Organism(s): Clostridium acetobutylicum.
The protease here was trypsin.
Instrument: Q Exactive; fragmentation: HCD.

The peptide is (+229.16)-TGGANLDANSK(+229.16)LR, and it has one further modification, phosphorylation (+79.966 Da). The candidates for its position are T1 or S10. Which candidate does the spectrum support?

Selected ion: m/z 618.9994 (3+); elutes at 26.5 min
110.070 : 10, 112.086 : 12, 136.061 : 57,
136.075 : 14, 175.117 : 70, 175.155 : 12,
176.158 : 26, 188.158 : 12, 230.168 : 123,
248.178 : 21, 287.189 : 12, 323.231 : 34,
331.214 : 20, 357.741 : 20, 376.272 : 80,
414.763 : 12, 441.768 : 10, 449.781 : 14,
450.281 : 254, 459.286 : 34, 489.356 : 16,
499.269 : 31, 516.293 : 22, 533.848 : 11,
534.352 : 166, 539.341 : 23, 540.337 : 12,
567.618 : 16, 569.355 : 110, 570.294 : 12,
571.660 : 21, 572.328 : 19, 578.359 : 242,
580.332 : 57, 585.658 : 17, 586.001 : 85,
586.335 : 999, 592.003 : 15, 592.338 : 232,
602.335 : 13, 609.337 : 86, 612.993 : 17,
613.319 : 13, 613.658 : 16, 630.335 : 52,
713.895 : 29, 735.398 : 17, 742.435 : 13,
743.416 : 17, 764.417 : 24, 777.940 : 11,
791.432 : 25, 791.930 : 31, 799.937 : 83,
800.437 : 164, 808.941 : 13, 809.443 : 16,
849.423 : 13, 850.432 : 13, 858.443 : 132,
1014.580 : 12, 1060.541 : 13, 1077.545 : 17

Fits S10, not T1: y6++ at 499.269, b5 at 630.335 and b7 at 858.443. The modified site is S10, giving (+229.16)-TGGANLDANS(+79.97)K(+229.16)LR.

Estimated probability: 99%
Labelled peaks:
Imm-R-NH3	112.086
y1	175.117
tag ion	230.168
y3++	323.231
b1	331.214
y4-H3PO4++	357.741
y5-H3PO4++	414.763
y6-H3PO4++	450.281
y6++	499.269
b4	516.293
p-H3PO4+++	586.335
p-H2O+++	612.993
y8++	613.319
b5	630.335
y12-H3PO4++	713.895
b11-H3PO4++	735.398
b6	743.416
b7	858.443
y7-H3PO4	1014.580